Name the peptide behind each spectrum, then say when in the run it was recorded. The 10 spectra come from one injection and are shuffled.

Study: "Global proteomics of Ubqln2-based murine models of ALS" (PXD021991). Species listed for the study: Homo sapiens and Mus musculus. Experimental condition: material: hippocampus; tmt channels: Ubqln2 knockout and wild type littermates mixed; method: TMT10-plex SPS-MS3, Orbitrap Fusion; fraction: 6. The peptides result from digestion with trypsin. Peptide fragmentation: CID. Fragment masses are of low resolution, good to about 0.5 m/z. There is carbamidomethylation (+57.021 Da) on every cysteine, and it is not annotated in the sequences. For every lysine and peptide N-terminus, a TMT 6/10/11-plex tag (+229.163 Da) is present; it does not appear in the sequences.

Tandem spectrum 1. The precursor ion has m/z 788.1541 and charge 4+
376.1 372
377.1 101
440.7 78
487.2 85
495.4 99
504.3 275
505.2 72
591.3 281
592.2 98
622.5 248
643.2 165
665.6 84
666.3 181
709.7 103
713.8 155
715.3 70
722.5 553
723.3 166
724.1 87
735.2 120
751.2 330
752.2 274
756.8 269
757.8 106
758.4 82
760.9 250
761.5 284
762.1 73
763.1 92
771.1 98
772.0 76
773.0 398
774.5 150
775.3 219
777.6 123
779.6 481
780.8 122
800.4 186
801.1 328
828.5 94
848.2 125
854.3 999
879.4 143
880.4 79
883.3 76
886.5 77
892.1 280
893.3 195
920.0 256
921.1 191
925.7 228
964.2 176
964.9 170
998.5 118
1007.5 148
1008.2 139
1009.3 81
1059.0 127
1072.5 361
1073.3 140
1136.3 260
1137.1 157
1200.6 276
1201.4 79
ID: WSSTRPEVASIEPLGSSEQQCSQK
Assignment confidence: confident
Assignments: 854.3 y13^2+ or y21^3+ | 722.5 b11^2+ | 376.1 y1 | 1072.5 b18^2+ | 751.2 y4 | 591.3 y3 | 892.1 b14^2+ | 504.3 y2 | 1136.3 y7 | 964.2 b16^2+ | 1007.5 b17^2+ or y6 | 879.4 y5 | 998.5 b17-H2O^2+ | 377.1 y1 isotope | 592.2 y3 isotope | 487.2 y2-NH3 | 880.4 y5 isotope | 440.7 y5^2+ | 505.2 y2 isotope
tR = 113.6 min

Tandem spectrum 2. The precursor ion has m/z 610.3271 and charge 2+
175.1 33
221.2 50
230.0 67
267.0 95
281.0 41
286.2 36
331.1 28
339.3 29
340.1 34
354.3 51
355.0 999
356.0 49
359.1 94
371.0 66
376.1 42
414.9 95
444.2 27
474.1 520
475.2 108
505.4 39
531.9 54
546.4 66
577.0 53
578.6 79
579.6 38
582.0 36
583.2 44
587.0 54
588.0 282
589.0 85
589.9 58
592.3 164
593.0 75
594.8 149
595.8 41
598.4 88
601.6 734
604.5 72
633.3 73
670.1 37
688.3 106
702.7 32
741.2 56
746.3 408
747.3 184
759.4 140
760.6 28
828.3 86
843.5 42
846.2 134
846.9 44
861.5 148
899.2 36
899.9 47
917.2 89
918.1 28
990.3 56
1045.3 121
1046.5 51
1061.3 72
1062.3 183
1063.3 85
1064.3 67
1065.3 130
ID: EDLTASAQR
Assignment confidence: confident
Assignments: 601.6 prec-H2O^2+ | 474.1 b2 | 746.3 y7 | 747.3 y7 isotope | 861.5 y8 | 759.4 b5 | 846.2 b6 | 1045.3 b8 | 475.2 b2 isotope | 688.3 b4 | 267.0 y5^2+ | 359.1 b1 | 917.2 b7 | 828.3 b6-H2O | 633.3 y6 | 741.2 b5-H2O | 843.5 y8-H2O | 175.1 y1 | 918.1 b7 isotope | 331.1 a1
tR = 21.0 min

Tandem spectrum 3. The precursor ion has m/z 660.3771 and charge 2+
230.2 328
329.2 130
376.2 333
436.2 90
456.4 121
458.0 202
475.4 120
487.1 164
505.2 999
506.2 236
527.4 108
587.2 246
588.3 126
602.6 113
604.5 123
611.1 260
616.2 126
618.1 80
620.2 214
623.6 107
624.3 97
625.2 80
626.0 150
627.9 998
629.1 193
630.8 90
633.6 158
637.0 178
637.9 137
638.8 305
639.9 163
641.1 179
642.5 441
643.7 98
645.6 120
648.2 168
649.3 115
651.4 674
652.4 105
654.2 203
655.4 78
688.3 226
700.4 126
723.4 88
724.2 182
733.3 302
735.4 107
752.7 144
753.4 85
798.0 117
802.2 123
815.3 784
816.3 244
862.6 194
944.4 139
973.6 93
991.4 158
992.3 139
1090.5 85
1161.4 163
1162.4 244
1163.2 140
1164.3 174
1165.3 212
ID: VEELDEK
Assignment confidence: confident
Assignments: 505.2 y2 | 815.3 b5 | 651.4 prec-H2O^2+ | 376.2 y1 | 733.3 y4 | 587.2 b3 | 816.3 b5 isotope | 506.2 y2 isotope | 620.2 y3 | 458.0 b2 | 991.4 y6 | 944.4 b6 | 329.2 b1 | 700.4 b4 | 588.3 b3 isotope
tR = 63.6 min

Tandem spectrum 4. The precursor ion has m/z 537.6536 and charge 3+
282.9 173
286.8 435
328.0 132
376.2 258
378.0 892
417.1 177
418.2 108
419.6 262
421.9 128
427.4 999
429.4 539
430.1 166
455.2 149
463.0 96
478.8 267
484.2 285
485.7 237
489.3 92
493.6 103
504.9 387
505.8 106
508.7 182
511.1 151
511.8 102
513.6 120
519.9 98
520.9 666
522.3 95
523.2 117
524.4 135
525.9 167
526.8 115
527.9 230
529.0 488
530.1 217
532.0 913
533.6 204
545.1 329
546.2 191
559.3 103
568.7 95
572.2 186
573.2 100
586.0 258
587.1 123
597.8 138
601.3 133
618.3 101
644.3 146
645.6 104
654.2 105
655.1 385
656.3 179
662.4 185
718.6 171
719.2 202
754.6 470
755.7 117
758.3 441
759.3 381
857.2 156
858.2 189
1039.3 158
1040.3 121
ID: TVPQVVNVQELR
Assignment confidence: confident
Assignments: 427.4 b6^2+ | 429.4 y7^2+ | 758.3 y6 | 655.1 b4 | 545.1 y4 | 484.2 b7^2+ | 478.8 y8^2+ | 662.4 b10^2+ | 656.3 b4 isotope | 417.1 y3 | 857.2 y7 | 644.3 y5 | 597.8 b9^2+
tR = 112.3 min

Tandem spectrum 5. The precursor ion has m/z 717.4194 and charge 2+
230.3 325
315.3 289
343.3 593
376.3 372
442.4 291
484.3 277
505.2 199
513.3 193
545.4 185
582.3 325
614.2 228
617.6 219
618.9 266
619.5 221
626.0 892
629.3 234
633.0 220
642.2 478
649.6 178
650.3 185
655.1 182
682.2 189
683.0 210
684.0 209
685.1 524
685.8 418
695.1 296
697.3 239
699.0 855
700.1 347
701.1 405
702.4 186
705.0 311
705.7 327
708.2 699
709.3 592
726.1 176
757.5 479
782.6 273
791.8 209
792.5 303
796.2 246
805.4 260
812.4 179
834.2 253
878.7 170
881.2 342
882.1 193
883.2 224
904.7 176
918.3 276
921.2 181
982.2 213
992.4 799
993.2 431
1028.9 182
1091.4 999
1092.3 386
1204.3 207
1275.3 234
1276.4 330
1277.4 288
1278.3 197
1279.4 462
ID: IVAEYLNGAVR
Assignment confidence: confident
Assignments: 1091.4 y10 | 992.4 y9 | 708.2 prec-H2O^2+ | 343.3 b1 | 642.2 b4 | 993.2 y9 isotope | 1092.3 y10 isotope | 792.5 y7 | 442.4 b2 | 315.3 y6^2+ or a1 | 918.3 b6 | 805.4 b5 | 629.3 y6 | 614.2 a4 | 513.3 b3 | 921.2 y8
tR = 120.6 min

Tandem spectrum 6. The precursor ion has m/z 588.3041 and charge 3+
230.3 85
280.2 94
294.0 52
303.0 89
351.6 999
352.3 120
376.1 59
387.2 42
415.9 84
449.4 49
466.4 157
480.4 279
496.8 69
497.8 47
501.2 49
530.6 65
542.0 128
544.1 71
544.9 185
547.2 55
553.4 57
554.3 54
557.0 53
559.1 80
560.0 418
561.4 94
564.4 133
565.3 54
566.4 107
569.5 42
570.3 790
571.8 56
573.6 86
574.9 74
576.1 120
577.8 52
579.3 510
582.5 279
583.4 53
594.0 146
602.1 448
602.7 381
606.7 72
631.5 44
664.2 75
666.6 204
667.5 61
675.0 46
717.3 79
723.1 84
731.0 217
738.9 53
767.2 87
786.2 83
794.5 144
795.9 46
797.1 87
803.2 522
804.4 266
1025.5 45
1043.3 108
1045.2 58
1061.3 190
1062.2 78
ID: KDQEEDEQQR
Assignment confidence: confident
Assignments: 351.6 b2^2+ | 602.1 b6^2+ | 560.0 y4 | 480.4 b4^2+ | 582.5 prec-H2O^3+ | 804.4 y6 | 731.0 b8^2+ | 666.6 b7^2+ | 1061.3 y8 | 544.9 b5^2+ | 1043.3 y8-H2O | 303.0 y2 | 415.9 b3^2+ | 1062.2 y8 isotope
tR = 8.7 min

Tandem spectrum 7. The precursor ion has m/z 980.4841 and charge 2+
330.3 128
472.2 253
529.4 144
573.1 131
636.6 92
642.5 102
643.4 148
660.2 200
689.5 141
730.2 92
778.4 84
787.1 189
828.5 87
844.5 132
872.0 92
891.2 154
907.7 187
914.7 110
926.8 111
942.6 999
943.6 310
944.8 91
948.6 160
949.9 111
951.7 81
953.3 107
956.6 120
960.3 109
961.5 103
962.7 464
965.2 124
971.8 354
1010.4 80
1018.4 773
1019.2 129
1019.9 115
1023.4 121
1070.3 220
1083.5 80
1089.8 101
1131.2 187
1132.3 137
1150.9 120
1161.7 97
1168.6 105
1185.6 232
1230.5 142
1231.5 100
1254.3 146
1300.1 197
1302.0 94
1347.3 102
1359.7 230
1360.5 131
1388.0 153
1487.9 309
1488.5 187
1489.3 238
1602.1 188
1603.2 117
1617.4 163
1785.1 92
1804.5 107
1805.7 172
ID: QNTSWGDIVEEEPAR
Assignment confidence: confident
Assignments: 942.6 y8 | 1018.4 b7 | 971.8 prec-H2O^2+ | 943.6 y8 isotope | 472.2 y4 or b2 | 1359.7 b10 | 660.2 b4 | 1488.5 y13 or b11 | 643.4 b4-NH3 | 529.4 y9^2+ | 1230.5 b9 | 573.1 b3 | 330.3 a1 | 1231.5 b9 isotope | 730.2 y6 | 828.5 b5-H2O
tR = 94.3 min

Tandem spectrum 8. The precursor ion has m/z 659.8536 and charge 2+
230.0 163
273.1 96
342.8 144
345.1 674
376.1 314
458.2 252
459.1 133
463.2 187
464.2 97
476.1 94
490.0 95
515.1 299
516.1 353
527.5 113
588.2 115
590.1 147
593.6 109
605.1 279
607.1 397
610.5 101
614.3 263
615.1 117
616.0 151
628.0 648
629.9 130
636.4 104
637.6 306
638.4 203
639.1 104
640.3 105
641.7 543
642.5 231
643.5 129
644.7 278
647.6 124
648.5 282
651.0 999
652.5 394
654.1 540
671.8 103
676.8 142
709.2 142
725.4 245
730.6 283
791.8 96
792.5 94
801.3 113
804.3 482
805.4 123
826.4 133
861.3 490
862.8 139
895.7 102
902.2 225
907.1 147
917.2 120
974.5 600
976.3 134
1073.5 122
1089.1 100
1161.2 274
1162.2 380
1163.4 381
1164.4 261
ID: DLGPLTCSAR
Assignment confidence: confident
Assignments: 651.0 prec-H2O^2+ | 345.1 b1 | 974.5 y9 | 861.3 y8 | 804.3 y7 | 458.2 b2 | 725.4 b5 | 826.4 b6 | 805.4 y7 isotope | 1073.5 b8 | 476.1 y4-NH3
tR = 67.4 min

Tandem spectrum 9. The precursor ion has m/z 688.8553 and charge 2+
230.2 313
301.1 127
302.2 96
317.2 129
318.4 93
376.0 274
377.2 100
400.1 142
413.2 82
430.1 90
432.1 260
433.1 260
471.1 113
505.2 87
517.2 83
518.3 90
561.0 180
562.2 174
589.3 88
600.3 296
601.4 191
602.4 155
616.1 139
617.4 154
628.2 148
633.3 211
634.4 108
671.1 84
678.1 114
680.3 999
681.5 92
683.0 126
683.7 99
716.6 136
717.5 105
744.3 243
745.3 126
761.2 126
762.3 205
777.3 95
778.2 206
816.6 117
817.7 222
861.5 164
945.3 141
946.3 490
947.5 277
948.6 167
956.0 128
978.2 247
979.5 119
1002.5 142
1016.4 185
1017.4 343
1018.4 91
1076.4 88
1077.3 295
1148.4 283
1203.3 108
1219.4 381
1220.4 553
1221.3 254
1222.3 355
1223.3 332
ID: AVAESEEAWR
Assignment confidence: confident
Assignments: 600.3 b4 | 432.1 y3 | 1016.4 b8 | 561.0 y4 | 400.1 b2 | 945.3 b7 | 301.1 b1 | 471.1 b3 | 777.3 y6 | 1076.4 y9
tR = 49.7 min

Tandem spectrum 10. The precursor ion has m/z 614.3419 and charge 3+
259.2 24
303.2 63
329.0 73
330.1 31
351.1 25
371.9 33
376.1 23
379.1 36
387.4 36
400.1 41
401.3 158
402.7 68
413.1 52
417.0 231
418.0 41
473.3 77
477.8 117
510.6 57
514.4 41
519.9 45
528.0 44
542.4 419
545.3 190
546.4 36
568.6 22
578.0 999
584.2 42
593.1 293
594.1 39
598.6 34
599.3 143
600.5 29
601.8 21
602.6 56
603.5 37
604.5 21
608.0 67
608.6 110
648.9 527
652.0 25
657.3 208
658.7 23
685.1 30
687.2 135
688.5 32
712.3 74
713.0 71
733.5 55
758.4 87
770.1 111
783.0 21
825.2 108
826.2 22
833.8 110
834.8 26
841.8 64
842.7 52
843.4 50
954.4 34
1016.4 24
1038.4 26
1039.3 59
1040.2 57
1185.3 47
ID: LQLQLEEAAAQNQR
Assignment confidence: confident
Assignments: 578.0 b8^2+ | 648.9 b10^2+ | 542.4 b7^2+ | 417.0 y3 | 545.3 y4 | 687.2 y6 | 477.8 b6^2+ | 770.1 b12^2+ | 608.6 prec-H2O^3+ | 833.8 b13^2+ | 825.2 b5 or b13-H2O^2+ | 758.4 y7 | 712.3 b4 | 713.0 b11^2+ | 303.2 y2 | 584.2 b3 | 418.0 y3 isotope | 400.1 y3-NH3 | 546.4 y4 isotope | 954.4 b6 | 1016.4 y9
tR = 102.9 min